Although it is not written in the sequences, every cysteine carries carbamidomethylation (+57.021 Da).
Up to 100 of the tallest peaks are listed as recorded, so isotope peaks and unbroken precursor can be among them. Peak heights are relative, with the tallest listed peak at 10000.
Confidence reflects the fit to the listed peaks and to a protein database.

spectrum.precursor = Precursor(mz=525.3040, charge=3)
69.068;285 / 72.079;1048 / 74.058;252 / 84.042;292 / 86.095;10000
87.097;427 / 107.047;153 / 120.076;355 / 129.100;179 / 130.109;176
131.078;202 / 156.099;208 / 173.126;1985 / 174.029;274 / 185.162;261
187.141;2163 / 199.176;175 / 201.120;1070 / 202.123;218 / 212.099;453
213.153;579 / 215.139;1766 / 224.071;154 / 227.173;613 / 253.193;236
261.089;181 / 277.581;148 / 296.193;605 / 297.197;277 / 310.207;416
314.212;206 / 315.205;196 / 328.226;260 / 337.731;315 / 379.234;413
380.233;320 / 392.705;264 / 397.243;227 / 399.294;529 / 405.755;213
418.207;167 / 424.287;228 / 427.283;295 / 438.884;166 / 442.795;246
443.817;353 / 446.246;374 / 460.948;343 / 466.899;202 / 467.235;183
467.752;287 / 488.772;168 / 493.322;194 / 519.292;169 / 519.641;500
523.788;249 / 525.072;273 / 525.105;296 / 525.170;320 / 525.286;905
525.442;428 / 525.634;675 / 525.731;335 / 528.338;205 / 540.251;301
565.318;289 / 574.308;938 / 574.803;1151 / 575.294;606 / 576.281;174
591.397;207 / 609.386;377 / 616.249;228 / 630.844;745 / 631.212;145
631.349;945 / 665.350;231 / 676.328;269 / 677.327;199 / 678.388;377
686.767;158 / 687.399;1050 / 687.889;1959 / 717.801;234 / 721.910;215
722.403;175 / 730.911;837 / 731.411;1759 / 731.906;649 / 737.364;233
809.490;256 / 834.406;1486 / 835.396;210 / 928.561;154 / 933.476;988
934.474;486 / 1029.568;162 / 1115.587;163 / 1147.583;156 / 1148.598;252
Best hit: ISILTIVSATFHGSK
ID confidence: high, 99%
Mods: none
Elemental formula: C72H120N18O21
Calculated monoisotopic mass: 1572.8875 Da
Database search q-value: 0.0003
Source protein: DA protein (A0A6C0TJ96)
Location: 309-323
Stretches of unproven order: S8-A9, F11-K15
Annotated peaks:
72.079  immonium V
86.095  immonium L/I
87.097  immonium L/I M+1
129.100  y1-H2O
173.126  a2
201.120  b2
202.123  b2 M+1
215.139  int(LT)
227.173  int(IL)
296.193  b3-H2O
297.197  b3-H2O M+1
314.212  b3
399.294  a4
427.283  b4
519.292  p-H2O³⁺
528.338  b5
574.308  y11²⁺
575.294  y5
630.844  y12²⁺
631.349  y12²⁺ M+1
676.328  y6
677.327  y6 M+1
678.388  y13-H2O²⁺
687.399  y13²⁺
721.910  y14-H2O²⁺
722.403  y14-NH3²⁺
730.911  y14²⁺
834.406  y8
933.476  y9
934.474  y9 M+1

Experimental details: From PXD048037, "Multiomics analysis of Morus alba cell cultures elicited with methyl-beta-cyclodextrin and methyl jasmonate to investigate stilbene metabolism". Derived from Morus alba. Sample conditions: material: suspension culture cells; extract: total protein, phenol extraction, tryptic digest; time: 72 h. Proteolytic enzyme: trypsin. MS/MS on 6550 iFunnel Q-TOF LC/MS, fragmentation by CID.